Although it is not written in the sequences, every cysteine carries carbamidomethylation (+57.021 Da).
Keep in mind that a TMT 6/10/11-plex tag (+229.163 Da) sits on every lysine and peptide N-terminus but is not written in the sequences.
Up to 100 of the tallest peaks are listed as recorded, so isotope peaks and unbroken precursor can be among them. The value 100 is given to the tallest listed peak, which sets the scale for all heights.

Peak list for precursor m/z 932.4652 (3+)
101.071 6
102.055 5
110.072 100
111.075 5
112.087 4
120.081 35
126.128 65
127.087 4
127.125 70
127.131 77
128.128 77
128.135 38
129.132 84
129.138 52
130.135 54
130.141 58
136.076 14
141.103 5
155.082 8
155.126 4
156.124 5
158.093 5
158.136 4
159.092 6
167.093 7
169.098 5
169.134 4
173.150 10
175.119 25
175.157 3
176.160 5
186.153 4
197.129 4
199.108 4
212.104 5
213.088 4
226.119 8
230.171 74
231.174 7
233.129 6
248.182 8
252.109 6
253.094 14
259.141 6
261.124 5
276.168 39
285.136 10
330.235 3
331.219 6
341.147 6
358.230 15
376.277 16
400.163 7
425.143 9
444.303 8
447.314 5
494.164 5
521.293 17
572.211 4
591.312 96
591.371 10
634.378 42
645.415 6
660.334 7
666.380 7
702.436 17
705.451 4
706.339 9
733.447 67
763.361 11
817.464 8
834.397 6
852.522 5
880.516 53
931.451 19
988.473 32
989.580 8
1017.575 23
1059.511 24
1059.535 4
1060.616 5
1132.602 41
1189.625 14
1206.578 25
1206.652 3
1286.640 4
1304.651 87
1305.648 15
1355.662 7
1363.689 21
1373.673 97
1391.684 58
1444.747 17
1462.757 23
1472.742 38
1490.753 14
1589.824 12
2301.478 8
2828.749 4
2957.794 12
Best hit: QYLVFHDGDSVVFAGPAGN(deam)SVETR - 99%
Monoisotopic mass: 2794.3765 Da
Error: -1.0 ppm
Matched intensity: 87%
Source protein: Acylamino-acid-releasing enzyme (APEH, P13798)
Residues: 66-89
Protein's organism: Homo sapiens
Neutral mass: 2794.374 Da
Stretches of unproven order: G15-P16, S20-E22
What each peak is: 175.119 = y1; 276.168 = y2; 591.312 = y5; 706.339 = y6; 763.361 = y7; 834.397 = y8; 988.473 = y10; 1059.511 = y11; 1206.578 = y12; 358.230 = b1; 521.293 = b2; 634.378 = b3; 733.447 = b4; 880.516 = b5; 1017.575 = b6; 1132.602 = b7; 1189.625 = b8; 1304.651 = b9; 1391.684 = b10; 1490.753 = b11; 1589.824 = b12; 158.093 = y1-NH3; 259.141 = y2-NH3; 1286.640 = b9-H2O; 1373.673 = b10-H2O; 1472.742 = b11-H2O; 330.235 = a1; 705.451 = a4; 852.522 = a5; 989.580 = a6; 1363.689 = a10; 1462.757 = a11; 127.087 = internal GP-CO; 141.103 = internal PA-CO; 155.082 = internal GP; 169.098 = internal PA; 226.119 = internal AGP; 253.094 = internal HD; 285.136 = internal FH; 341.147 = internal PAGN(deam); 400.163 = internal FHD; 425.143 = internal HDGD; 101.071 = immonium Q; 102.055 = immonium E; 110.072 = immonium H; 112.087 = immonium R-NH3; 120.081 = immonium F; 136.076 = immonium Y; 230.171 = intact tag; 126.128 = tag reporter; 127.125 = tag reporter; 127.131 = tag reporter; 128.128 = tag reporter; 128.135 = tag reporter; 129.132 = tag reporter; 129.138 = tag reporter; 130.135 = tag reporter; 130.141 = tag reporter; 111.075 = immonium H isotope; 231.174 = intact tag isotope; 1305.648 = b9 isotope

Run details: The material is from Homo sapiens. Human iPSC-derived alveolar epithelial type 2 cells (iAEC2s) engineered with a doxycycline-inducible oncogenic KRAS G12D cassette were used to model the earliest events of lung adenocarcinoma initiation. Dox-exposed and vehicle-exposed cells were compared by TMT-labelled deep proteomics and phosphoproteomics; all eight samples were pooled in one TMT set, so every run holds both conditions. The sample: strain: iPSC line with NKX2-1 GFP and SFTPC tdTomato reporters; material: iPSC-derived alveolar epithelial type 2 cells; genotype: doxycycline-inducible KRAS G12D in AAVS1; extract: whole proteome; tmt mix: doxycycline vs vehicle. Cleavage enzyme: trypsin. Spectrometer: Q Exactive HF-X. Fragments with a clear isotope pattern were recalculated as singly charged ions.